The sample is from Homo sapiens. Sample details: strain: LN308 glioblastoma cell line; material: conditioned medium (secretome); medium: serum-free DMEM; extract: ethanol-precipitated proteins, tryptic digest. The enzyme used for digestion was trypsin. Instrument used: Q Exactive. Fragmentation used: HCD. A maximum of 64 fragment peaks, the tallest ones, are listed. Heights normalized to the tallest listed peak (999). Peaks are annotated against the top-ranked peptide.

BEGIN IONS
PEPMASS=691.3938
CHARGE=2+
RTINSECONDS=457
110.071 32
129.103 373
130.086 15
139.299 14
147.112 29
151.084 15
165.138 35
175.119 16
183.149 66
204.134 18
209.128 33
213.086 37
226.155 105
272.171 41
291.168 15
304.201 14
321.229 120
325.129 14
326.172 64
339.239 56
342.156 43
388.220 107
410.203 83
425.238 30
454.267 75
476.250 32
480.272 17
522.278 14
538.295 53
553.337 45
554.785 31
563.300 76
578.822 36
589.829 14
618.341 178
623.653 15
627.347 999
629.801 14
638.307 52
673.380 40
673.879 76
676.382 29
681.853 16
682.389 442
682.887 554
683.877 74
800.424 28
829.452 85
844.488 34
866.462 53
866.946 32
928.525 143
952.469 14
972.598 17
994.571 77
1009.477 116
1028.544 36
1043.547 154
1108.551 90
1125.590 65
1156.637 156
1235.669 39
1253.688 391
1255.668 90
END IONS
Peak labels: -
Sequences that fit: no peptide assigned
Precursor neutral mass: 1380.773 Da